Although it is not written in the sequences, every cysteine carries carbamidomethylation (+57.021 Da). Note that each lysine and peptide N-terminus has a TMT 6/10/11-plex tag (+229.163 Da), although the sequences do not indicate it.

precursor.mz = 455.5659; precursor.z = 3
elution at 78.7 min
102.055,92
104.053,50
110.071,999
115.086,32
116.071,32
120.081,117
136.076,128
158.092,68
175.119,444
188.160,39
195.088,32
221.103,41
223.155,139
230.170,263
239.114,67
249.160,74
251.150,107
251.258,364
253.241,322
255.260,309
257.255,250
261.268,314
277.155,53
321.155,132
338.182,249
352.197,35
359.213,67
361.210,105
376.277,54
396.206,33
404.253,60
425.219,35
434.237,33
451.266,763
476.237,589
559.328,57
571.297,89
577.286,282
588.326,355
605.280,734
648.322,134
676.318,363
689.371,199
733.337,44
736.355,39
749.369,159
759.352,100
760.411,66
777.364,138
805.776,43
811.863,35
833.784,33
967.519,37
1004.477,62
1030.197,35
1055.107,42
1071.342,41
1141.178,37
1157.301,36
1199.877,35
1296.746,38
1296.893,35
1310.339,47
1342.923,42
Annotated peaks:
| m/z | ion |
|---|---|
| 175.119 | y1+ |
| 338.182 | y2+ |
| 451.266 | y3+ |
| 588.326 | y4+ |
| 689.371 | y5+ |
| 760.411 | y6+ |
| 1004.477 | y8+ |
| 361.210 | b1+ |
| 476.237 | b2+ |
| 605.280 | b3+ |
| 676.318 | b4+ |
| 777.364 | b5+ |
| 158.092 | y1-NH3+ |
| 321.155 | y2-NH3+ |
| 434.237 | y3-NH3+ |
| 571.297 | y4-NH3+ |
| 759.352 | b5-H2O+ |
| 577.286 | a3+ |
| 648.322 | a4+ |
| 749.369 | a5+ |
| 221.103 | internal TH-H2O |
| 223.155 | internal HL-CO |
| 239.114 | internal TH |
| 249.160 | internal LY-CO |
| 251.150 | internal HL |
| 277.155 | internal LY |
| 352.197 | internal THL |
| 102.055 | E immonium |
| 104.053 | M immonium |
| 110.071 | H immonium |
| 136.076 | Y immonium |
| 230.170 | tag ion |
Proposed sequence: MDEATHLYR
Probability: 0.99
Could also be: none
PTMs: only the fixed ones | Matched intensity: 72% | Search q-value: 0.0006

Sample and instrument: Species: Mytilus galloprovincialis. Sample conditions: run type: fraction series; material: gills; mixed conditions: control, solvent control (acetone) and TDCPP 10 µg/L at 7 and 28 days; extract: high pH reversed-phase peptide fraction; fraction: fraction 3. The peptides come from proteins digested with trypsin. Spectra from LTQ Orbitrap Elite.